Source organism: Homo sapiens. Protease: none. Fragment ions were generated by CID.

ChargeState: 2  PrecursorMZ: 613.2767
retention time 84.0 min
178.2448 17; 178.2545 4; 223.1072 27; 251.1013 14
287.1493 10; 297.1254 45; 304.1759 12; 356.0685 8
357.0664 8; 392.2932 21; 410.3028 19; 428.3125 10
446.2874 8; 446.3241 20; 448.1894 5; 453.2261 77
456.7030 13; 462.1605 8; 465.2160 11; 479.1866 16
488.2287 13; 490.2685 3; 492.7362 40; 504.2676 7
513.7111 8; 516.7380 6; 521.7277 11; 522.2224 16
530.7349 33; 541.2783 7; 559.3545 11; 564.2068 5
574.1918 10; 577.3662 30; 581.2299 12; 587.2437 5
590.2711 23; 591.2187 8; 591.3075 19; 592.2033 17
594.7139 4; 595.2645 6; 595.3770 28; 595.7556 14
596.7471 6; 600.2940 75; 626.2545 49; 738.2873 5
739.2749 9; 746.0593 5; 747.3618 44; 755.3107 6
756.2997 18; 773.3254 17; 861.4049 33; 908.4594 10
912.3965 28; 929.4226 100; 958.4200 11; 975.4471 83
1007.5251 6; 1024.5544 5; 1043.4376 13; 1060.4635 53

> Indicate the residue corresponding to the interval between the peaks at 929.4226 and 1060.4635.
Peak-to-peak difference 131.0409; matches methionine (M), residue mass 131.0405.

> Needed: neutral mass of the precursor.
The expression (m/z − 1.00728) × 2 evaluates to 1224.539 Da.

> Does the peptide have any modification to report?
No modifications to list.

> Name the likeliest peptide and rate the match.
SYNNFFRMF
Reliability: high

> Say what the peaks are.
223.1072,a2
251.1013,b2
297.1254,y2
304.1759,internal FR
453.2261,y3
456.7030,b7-NH3²⁺
462.1605,b4-NH3
465.2160,b7²⁺
479.1866,b4
488.2287,y7²⁺
521.7277,b8-H2O²⁺
522.2224,b8-NH3²⁺
530.7349,b8²⁺
600.2940,y4
626.2545,b5
747.3618,y5
755.3107,b6-H2O
756.2997,b6-NH3
773.3254,b6
861.4049,y6
912.3965,b7-NH3
929.4226,b7
958.4200,y7-NH3
975.4471,y7
1043.4376,b8-NH3
1060.4635,b8

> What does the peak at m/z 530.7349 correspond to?
The ion observed at m/z 530.7349 is b8²⁺. It represents the first 8 residues (SYNNFFRM), charge 2+.

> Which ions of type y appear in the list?
y2, y3, y4, y5, y6 and y7.

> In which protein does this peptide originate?
Serine/threonine-protein phosphatase 2A 55 kDa regulatory subunit B alpha isoform (PPP2R2A, P63151), residues 361 to 369 (not unique: other genes encoding it, 2).